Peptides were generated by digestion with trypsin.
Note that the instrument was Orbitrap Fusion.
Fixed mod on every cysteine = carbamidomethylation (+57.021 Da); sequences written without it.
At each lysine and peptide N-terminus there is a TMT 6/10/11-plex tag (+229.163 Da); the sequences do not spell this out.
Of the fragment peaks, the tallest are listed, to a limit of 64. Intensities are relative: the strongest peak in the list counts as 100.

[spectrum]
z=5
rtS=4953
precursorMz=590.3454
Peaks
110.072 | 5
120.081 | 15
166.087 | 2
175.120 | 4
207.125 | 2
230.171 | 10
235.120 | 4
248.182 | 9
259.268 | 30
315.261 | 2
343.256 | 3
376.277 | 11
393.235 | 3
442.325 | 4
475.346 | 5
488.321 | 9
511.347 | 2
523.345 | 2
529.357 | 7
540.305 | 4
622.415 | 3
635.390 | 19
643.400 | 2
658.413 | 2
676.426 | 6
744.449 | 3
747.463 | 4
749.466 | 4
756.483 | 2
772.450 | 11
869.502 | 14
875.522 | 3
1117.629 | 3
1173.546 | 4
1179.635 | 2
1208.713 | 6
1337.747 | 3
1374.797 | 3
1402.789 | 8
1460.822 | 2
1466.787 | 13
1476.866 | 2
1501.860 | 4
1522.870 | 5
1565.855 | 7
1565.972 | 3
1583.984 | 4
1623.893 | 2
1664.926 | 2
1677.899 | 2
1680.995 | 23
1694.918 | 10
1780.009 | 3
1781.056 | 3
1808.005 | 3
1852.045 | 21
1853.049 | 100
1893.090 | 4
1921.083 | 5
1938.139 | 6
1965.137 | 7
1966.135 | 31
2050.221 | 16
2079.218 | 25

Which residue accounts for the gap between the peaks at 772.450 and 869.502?
The interval measures 97.052 and matches proline (P), residue mass 97.053.

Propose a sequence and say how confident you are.
1. YFPVKDKN[Deamidated]GDLLPHFITVR, high, 90%

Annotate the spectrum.
- 175.12: y1
- 488.32: y4
- 635.39: y5
- 772.45: y6
- 869.50: y7
- 393.24: b1
- 540.31: b2
- 1208.71: b6
- 1565.97: b7
- 1681.00: b8
- 1853.05: b10
- 1966.14: b11
- 2079.22: b12
- 1938.14: a11
- 207.13: int PH-28
- 235.12: int PH
- 110.07: immonium H
- 120.08: immonium F
- 230.17: whole tag

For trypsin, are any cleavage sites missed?
2, C-terminal to K5 and K7.

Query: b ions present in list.
b1, b2, b6, b7, b8, b10, b11 and b12.

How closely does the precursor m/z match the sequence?
Taking 590.3461 as the calculated m/z, the error equals -1.1 ppm.

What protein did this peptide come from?
Glycine--tRNA ligase beta subunit (glyS, P54381), residues 284 to 302.